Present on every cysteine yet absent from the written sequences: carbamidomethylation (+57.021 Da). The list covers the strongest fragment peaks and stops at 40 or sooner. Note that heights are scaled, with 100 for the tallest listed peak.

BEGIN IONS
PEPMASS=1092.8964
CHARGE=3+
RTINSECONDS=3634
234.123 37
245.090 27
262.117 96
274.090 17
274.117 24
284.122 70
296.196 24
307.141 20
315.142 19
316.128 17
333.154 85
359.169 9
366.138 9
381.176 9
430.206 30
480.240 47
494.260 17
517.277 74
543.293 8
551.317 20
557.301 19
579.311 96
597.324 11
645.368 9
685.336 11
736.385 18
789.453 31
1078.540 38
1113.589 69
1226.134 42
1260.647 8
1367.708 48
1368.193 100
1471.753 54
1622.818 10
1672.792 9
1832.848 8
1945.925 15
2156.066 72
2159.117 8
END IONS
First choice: NFAPIPGEPVVPILCSNPNFPEELKPLCK
Confidence: 0.99
Modified residues: only the fixed ones
Elemental formula: C150H234N36O42S2
Calculated mass: 3275.6723 Da
Precursor mass error: -1.5 ppm
Explained intensity: 82%
Backbone bonds with an ion: 14 of 28
Source protein: Guanylin (GUCA2A, Q02747)
Position in protein: 55-83
Organism: Homo sapiens
Observed mass: 3275.667 Da
Order not fixed by the main ion series: N1-F2, P6-E8, P9-V11, P12-I13, C15-N17, P18-N19, P21-L24, P26-L27, C28-K29
Fragment annotation: 234.123 (a2), 245.090 (b2-NH3), 262.117 (b2), 284.122 (internal PGE), 296.196 (internal PVV), 307.141 (y2), 315.142 (b3-H2O), 316.128 (b3-NH3), 333.154 (b3), 359.169 (internal PNF), 381.176 (internal PGEP), 430.206 (b4), 480.240 (internal PGEPV), 494.260 (internal PIPGE), 517.277 (y4), 543.293 (b5), 557.301 (y9^2+), 579.311 (internal PGEPVV), 597.324 (internal PEELK), 645.368 (y5), 736.385 (y12^2+), 1078.540 (y18^2+), 1113.589 (y9), 1226.134 (y21^2+), 1260.647 (y10), 1367.708 (y24^2+), 1471.753 (y12), 1832.848 (y15), 1945.925 (y16), 2156.066 (y18)

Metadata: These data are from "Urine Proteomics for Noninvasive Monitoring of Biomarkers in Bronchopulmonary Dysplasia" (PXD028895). The sample was prepared from Homo sapiens. Sample conditions: material: urine; time: within 72 hours of birth; extract: MStern Blotting tryptic digest. The protein sample was treated with trypsin for digestion. Tandem mass spectra were obtained on Q Exactive by means of HCD fragmentation.